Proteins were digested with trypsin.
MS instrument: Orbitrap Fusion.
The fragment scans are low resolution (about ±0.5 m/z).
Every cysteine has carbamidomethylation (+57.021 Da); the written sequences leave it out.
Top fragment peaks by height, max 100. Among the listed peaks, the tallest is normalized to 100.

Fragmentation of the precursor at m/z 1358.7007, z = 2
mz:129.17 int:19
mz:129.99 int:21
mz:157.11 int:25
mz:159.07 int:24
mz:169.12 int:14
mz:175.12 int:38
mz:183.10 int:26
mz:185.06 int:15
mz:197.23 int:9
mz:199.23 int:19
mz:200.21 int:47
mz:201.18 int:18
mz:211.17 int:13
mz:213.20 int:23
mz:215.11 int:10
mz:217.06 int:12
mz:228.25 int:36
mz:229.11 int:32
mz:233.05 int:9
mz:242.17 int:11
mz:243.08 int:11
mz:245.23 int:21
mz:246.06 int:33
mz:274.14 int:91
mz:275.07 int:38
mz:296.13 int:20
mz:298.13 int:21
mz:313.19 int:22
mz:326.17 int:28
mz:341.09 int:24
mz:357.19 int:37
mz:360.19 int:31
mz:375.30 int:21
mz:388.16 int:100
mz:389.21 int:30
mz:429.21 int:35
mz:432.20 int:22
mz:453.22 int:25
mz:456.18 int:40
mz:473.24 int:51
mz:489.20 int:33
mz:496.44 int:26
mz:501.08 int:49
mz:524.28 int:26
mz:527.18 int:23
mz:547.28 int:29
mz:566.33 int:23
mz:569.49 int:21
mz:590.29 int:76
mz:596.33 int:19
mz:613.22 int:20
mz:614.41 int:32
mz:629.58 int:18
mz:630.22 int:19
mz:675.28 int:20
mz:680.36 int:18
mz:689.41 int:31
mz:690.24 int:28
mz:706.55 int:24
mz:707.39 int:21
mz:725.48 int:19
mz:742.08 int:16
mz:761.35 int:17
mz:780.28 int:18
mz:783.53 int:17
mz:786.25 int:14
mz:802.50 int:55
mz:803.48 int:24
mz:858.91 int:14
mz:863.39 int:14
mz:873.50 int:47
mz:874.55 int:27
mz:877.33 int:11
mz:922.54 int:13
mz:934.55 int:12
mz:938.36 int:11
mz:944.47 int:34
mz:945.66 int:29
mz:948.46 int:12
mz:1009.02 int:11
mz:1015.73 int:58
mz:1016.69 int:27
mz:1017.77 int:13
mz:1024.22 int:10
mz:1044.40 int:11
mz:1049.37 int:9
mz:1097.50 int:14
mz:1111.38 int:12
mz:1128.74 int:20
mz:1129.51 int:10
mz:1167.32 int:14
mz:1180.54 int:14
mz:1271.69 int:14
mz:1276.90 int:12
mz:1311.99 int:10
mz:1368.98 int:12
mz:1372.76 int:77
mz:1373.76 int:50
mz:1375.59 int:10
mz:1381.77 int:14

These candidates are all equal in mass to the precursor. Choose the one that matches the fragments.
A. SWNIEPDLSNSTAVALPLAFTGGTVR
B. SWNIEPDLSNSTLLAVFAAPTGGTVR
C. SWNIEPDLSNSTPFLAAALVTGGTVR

Answer: C, SWNIEPDLSNSTPFLAAALVTGGTVR.

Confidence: very high
Explained peaks: 157.11: y1-H2O; 159.07: Imm-W; 175.12: y1; 246.06: a2; 274.14: y2 or b2; 357.19: y3-H2O; 360.19: a3; 375.30: y3; 388.16: b3; 389.21: b3 13C; 432.20: y4; 473.24: a4; 489.20: y5; 590.29: y6; 613.22: b5-NH3; 630.22: b5; 689.41: y7; 802.50: y8; 803.48: y8 13C; 873.50: y9; 874.55: y9 13C; 944.47: y10; 1015.73: y11; 1016.69: y11 13C; 1128.74: y12; 1372.76: y14; 1373.76: y14 13C